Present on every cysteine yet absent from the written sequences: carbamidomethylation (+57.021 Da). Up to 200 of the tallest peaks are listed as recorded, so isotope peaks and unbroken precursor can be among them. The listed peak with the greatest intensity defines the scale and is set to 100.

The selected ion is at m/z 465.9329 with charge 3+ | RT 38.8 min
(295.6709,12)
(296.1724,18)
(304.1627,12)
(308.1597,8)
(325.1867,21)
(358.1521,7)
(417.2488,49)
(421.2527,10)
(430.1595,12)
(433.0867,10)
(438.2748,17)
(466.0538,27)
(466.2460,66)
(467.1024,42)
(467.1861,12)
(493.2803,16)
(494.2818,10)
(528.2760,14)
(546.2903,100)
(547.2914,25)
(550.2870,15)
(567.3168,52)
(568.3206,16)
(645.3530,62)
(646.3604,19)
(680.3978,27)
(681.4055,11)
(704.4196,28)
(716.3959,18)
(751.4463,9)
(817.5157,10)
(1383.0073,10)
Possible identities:
1. NPLLEIAVELER (very strong, 99%)
Mods: none; Calculated mass: 1394.7769 Da; Explained intensity: 63%; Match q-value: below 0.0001; Measured neutral mass: 1394.777 Da; Residues whose order the peaks leave open: N1-L3, E11-R12
What each peak is:
y2 304.16
y3 417.25
y4 546.29
y5 645.35
y6 716.40
b3 325.19
b4 438.27
b5 567.32
b6 680.40
b7 751.45
y4-H2O 528.28
b3-NH3 308.16
b4-NH3 421.25
b5-NH3 550.29
y4 iso1 547.29
b5 iso1 568.32
y5 iso1 646.36
b6 iso1 681.41

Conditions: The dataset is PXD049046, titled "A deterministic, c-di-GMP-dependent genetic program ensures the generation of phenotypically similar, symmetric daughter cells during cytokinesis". In terms of species, the sample is from Myxococcus xanthus. Protease used: trypsin. Instrument: Orbitrap Exploris 480; fragmentation: HCD.